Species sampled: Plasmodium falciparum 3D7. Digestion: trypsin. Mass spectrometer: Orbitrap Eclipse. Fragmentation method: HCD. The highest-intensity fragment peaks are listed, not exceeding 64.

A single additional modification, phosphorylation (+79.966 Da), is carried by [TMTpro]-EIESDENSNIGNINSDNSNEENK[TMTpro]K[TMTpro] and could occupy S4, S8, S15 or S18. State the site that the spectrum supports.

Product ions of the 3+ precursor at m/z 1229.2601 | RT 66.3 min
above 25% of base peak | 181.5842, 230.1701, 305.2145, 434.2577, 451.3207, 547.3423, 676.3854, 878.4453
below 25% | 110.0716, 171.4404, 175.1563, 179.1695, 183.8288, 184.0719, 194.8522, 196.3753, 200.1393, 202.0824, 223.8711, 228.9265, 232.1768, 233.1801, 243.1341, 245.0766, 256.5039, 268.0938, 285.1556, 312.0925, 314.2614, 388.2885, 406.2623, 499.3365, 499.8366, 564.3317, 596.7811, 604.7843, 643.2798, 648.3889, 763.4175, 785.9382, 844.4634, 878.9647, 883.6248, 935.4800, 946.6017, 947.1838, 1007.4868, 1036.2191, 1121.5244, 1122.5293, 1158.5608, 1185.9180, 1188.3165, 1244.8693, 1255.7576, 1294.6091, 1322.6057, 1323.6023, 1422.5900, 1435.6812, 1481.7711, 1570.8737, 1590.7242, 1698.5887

Localization to S15 is in line with y8(2+) at 785.9382 and y8 at 1570.8737; localization to S18 is not. The ion evidence from b9 at 1322.6057 and b10 at 1435.6812 matches a modified S15 and not a modification on S8. The observation of b4 at 763.4175, b6 at 1007.4868 and b9 at 1322.6057 is consistent with S15 and inconsistent with S4. The modification is assigned to S15: [TMTpro]-EIESDENSNIGNINS[Phospho]DNSNEENK[TMTpro]K[TMTpro].

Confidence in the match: 0.98
Matched peaks: 434.26 b1, 878.45 b5, 305.21 tag ion, 676.39 b3, 451.32 y1, 547.34 b2, 1007.49 b6, 406.26 a1, 1323.60 b9 13C, 1322.61 b9, 763.42 b4, 1122.53 b7 13C, 648.39 a3, 1121.52 b7, 785.94 y8(2+), 202.08 internal NS, 883.62 y2, 285.16 internal NIG, 1435.68 b10, 1255.76 y5, 1570.87 y8, 499.34 y3(2+), 1294.61 a9, 184.07 internal NS-18, 245.08 internal DE, 243.13 internal IE